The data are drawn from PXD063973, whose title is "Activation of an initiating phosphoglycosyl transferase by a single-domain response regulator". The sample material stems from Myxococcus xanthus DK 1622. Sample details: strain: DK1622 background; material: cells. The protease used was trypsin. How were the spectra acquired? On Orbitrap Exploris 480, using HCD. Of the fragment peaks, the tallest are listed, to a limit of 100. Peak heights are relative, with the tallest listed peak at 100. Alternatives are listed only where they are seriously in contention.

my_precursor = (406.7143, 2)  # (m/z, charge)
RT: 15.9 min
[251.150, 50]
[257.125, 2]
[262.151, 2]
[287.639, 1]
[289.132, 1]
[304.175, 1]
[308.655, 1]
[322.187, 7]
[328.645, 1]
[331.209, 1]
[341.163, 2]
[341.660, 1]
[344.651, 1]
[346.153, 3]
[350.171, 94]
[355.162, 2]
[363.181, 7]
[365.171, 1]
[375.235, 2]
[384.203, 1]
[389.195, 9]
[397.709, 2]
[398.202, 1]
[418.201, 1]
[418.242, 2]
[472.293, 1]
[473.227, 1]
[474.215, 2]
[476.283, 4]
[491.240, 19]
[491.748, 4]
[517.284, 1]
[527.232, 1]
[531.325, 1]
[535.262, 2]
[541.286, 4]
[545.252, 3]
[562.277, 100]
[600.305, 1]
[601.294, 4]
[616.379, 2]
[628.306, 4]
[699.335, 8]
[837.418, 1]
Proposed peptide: LHAQGMR
Assignment confidence: 98%
Modified residues: none
Chemical formula: C33H57N13O9S
Calculated monoisotopic mass: 811.4123 Da
Bond coverage: 4 of 6
Peptide ends: one end was not made by the enzyme
Order not shown by the fragments: G5-R7
Matched peaks: y5 = 562.28 | y6^2 = 350.17 | b2 = 251.15 | y4 = 491.24 | y6 = 699.34 | b3 = 322.19 | y3 = 363.18 | y3-17 = 346.15 | y5-17 = 545.25 | p-18^2 = 397.71 | y4-17 = 474.22 | internal AQG = 257.13 | y4-18 = 473.23 | p-17^2 = 398.20 | y6-17^2 = 341.66 | y2-17 = 289.13 | b3-18 = 304.18